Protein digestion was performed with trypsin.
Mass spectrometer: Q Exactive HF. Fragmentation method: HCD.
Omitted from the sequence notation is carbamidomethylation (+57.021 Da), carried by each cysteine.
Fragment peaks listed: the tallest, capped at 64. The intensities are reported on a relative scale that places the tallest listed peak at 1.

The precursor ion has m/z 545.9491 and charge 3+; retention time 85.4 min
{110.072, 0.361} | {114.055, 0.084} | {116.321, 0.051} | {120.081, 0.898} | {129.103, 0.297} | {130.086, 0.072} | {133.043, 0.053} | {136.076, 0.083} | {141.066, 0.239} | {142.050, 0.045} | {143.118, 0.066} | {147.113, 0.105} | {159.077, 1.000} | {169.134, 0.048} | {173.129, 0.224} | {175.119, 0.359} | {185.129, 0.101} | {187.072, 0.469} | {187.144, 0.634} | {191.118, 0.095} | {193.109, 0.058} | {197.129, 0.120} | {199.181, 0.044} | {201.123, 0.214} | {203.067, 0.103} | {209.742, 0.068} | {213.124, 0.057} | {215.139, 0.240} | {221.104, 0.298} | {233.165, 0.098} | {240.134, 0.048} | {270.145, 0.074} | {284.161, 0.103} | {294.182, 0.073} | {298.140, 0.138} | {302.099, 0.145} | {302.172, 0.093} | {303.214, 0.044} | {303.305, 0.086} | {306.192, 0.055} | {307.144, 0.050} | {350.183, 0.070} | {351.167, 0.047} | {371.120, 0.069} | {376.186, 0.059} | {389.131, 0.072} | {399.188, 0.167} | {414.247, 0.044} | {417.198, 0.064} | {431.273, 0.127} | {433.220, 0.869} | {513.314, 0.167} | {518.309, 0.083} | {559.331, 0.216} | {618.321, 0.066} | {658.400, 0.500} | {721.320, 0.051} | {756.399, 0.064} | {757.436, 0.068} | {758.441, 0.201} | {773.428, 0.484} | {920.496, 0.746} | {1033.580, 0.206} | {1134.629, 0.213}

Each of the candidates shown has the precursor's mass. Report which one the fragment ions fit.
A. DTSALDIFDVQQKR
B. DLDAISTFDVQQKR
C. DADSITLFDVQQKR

Select C (DADSITLFDVQQKR). Totals of matched b and y ions: 8 for A, 7 for B and 12 for C.

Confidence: confident
Identified fragments:
| m/z | ion |
|---|---|
| 120.08 | imm. F |
| 159.08 | a2 |
| 173.13 | int. SI-28 |
| 175.12 | y1 |
| 187.07 | b2 |
| 187.14 | int. IT-28 |
| 197.13 | int. IT-18 |
| 201.12 | int. SI |
| 203.07 | int. DS |
| 215.14 | int. IT |
| 284.16 | int. SIT-18 |
| 302.10 | b3 |
| 302.17 | int. SIT |
| 303.21 | y2 |
| 371.12 | b4-18 |
| 376.19 | int. LFD |
| 389.13 | b4 |
| 414.25 | y3-17 |
| 417.20 | int. DSIT |
| 431.27 | y3 |
| 559.33 | y4 |
| 658.40 | y5 |
| 756.40 | y6-17 |
| 773.43 | y6 |
| 920.50 | y7 |
| 1033.58 | y8 |
| 1134.63 | y9 |